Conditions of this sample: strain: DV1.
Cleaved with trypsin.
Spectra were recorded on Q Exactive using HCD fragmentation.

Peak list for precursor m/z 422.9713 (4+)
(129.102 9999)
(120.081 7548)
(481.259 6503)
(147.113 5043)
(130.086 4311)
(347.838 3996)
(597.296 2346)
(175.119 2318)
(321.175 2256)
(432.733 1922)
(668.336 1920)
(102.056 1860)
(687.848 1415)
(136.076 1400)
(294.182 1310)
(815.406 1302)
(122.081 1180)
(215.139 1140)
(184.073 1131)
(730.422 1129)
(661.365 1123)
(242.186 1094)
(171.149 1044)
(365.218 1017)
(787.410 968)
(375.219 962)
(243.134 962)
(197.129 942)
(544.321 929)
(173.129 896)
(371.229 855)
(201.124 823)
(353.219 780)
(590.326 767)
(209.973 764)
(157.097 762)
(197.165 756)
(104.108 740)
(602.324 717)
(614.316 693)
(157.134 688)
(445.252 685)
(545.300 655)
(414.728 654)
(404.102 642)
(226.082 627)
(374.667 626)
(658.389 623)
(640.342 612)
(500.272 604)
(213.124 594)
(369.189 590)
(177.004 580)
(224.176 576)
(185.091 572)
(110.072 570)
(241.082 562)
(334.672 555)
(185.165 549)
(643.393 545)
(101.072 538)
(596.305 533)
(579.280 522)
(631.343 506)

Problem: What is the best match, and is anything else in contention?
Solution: KLEENNPDRVEAFK [confident, 99%]

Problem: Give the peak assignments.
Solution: {"imm E": 102.056, "imm F": 120.081, "y1-H2O+": 129.102, "y1-NH3+": 130.086, "y1+": 147.113, "internal LE-CO": 215.139, "b2-H2O+": 224.176, "b2+": 242.186, "internal LE": 243.134, "y2+": 294.182, "y8+++": 321.175, "b3-H2O+": 353.219, "y3+": 365.218, "internal PDR": 369.189, "b3+": 371.229, "y6++": 375.219, "y7++": 432.733, "y8++": 481.259, "b4+": 500.272, "b5-H2O+": 596.305, "internal PDRVE": 597.296, "b5+": 614.316, "internal PDRVEA": 668.336}

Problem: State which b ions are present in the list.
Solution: b2, b3, b4 and b5.

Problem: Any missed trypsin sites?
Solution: The enzyme failed to cut after K1 and R9, giving a count of 2.

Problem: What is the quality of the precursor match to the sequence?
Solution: Calc. m/z 422.9705, error +1.9 ppm.

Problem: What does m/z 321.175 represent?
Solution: m/z 321.175 is identified as y8+++, representing the last 8 residues (PDRVEAFK), charge 3+.